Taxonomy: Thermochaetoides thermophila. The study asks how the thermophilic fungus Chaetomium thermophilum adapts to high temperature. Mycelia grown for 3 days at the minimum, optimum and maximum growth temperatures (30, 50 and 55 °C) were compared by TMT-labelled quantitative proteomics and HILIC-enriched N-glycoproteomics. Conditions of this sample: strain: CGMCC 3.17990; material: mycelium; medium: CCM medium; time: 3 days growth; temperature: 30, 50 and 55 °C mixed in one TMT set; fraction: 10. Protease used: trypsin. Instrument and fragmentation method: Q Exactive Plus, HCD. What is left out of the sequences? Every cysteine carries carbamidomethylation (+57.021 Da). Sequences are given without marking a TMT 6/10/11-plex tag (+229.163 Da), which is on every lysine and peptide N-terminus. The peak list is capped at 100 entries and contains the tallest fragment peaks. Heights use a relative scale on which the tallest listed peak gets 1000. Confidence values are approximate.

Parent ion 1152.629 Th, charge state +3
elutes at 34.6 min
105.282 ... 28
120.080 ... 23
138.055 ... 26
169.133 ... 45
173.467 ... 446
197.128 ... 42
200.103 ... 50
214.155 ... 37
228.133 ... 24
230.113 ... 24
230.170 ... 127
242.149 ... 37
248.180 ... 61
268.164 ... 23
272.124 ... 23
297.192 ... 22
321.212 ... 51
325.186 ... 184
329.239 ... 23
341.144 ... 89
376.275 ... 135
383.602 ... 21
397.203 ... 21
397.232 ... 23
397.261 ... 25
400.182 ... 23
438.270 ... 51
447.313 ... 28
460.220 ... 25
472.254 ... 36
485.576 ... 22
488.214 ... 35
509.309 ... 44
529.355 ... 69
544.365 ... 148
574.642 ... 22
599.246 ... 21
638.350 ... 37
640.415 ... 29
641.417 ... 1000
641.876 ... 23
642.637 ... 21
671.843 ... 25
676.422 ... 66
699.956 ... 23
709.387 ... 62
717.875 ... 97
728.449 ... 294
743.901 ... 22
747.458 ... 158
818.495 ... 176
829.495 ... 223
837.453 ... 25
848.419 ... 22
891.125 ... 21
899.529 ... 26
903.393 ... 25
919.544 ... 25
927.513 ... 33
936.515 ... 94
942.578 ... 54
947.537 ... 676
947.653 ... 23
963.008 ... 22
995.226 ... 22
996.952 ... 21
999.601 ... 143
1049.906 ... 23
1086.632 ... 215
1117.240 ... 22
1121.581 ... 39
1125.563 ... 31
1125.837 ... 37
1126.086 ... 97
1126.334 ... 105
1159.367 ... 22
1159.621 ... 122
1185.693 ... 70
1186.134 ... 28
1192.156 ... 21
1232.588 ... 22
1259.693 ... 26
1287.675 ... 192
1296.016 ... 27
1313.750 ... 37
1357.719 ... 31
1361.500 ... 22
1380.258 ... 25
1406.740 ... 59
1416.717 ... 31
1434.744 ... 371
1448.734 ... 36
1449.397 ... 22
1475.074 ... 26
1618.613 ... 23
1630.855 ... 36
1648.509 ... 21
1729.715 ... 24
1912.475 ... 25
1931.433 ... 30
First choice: VSIFAAEPDQFPVQLAEAQVSGLTSPPAK - confident, 99%
Mods: only the fixed ones
Monoisotopic mass: 3454.8754 Da
Share of listed intensity explained: 70%
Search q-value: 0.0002
From protein: Probable acetate kinase (CTHT_0010030, G0S0H4)
Position in protein: 17-45
Residues whose order the peaks leave open: S2-I3, P8-D9, P12-V13, Q14-A18
Peak assignments: 376.275 y1 | 447.313 y2 | 544.365 y3 | 641.417 y4 | 321.212 y4^2+ | 728.449 y5 | 829.495 y6 | 942.578 y7 | 999.601 y8 | 1086.632 y9 | 1185.693 y10 | 1313.750 y11 | 329.239 b1 | 529.355 b3 | 676.422 b4 | 747.458 b5 | 818.495 b6 | 947.537 b7 | 1159.621 b9 | 1287.675 b10 | 1434.744 b11 | 1630.855 b13 | 919.544 a7 | 1406.740 a11 | 169.133 internal PV-CO | 197.128 internal PV | 200.103 internal AQ | 214.155 internal QL-CO | 228.133 internal VQ | 242.149 internal QL | 272.124 internal AAE | 325.186 internal PVQ | 341.144 internal PDQ | 400.182 internal AEAQ | 438.270 internal PVQL | 472.254 internal QFPV | 488.214 internal PDQF | 509.309 internal PVQLA | 638.350 internal PVQLAE | 120.080 immonium F | 230.170 tag ion